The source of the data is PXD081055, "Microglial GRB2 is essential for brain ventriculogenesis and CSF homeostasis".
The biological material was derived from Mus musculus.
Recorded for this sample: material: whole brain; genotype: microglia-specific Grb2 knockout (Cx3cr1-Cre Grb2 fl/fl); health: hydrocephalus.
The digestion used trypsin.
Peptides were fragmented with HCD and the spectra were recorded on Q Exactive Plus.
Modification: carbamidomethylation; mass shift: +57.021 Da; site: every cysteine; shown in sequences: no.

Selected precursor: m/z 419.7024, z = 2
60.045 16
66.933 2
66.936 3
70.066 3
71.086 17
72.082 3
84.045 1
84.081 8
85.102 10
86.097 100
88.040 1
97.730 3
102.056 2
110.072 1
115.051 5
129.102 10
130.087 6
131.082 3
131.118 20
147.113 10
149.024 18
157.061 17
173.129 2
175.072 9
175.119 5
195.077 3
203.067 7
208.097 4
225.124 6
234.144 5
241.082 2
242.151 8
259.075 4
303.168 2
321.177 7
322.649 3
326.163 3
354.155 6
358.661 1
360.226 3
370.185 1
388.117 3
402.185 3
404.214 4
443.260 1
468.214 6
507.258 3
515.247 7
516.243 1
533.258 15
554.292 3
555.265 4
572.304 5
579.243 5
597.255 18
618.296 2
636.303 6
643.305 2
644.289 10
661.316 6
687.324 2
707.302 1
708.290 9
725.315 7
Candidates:
* LQEM(ox)SSK, 99%
Precursor mass error: +0.0 ppm | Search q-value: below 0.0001 | Species: Mus musculus | Observed mass: 837.390 Da | Stretches of unproven order: none
Fragment matches:
60.045 16 imm(S)
66.933 2 n/a
66.936 3 n/a
70.066 3 n/a
71.086 17 n/a
72.082 3 n/a
84.045 1 imm(E-18)
84.081 8 imm(K-17)
85.102 10 n/a
86.097 100 imm(L/I)
88.040 1 n/a
97.730 3 n/a
102.056 2 imm(E)
110.072 1 n/a
115.051 5 n/a
129.102 10 y1-18
130.087 6 y1-17
131.082 3 n/a
131.118 20 n/a
147.113 10 y1
149.024 18 n/a
157.061 17 int(SS-18)
173.129 2 n/a
175.072 9 int(SS)
175.119 5 n/a
195.077 3 n/a
203.067 7 n/a
208.097 4 n/a
225.124 6 b2-17
234.144 5 y2
241.082 2 n/a
242.151 8 b2
259.075 4 n/a
303.168 2 y3-18
321.177 7 y3
322.649 3 n/a
326.163 3 n/a
354.155 6 y6-18^2+
358.661 1 n/a
360.226 3 n/a
370.185 1 n/a
388.117 3 n/a
402.185 3 n/a
404.214 4 y4-64
443.260 1 n/a
468.214 6 y4
507.258 3 n/a
515.247 7 n/a
516.243 1 n/a
533.258 15 y5-64
554.292 3 n/a
555.265 4 n/a
572.304 5 n/a
579.243 5 y5-18
597.255 18 y5
618.296 2 n/a
636.303 6 n/a
643.305 2 n/a
644.289 10 n/a
661.316 6 y6-64
687.324 2 n/a
707.302 1 y6-18
708.290 9 y6-17
725.315 7 y6